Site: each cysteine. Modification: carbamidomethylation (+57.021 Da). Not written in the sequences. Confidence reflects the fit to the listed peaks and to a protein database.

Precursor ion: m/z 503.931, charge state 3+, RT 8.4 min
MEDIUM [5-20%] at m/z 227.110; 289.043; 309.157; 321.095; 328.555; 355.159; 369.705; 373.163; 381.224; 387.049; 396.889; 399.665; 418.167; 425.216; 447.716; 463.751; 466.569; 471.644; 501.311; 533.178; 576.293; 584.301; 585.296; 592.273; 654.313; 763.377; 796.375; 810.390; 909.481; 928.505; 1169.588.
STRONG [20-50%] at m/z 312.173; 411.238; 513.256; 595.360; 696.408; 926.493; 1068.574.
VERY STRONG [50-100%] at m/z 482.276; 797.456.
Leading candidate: DKPTAAETTLAVHR
Chance of being right: 99%
Elemental formula: C64H108N20O22; Explained intensity: 53%; Cleavages seen: 9 of 13; Observed mass: 1508.771 Da
Fragment matches:
- 482.28: y4
- 797.46: y7
- 696.41: y6
- 595.36: y5
- 312.17: y2
- 411.24: y3
- 1068.57: y10
- 513.26: b5
- 926.49: y8
- 796.38: b8-H2O
- 584.30: b6
- 909.48: y8-NH3
- 463.75: y8^2

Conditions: Sample conditions: organism: Macaca fascicularis; material: sperm. Proteins were subjected to digestion with trypsin. The instrument used was timsTOF Pro.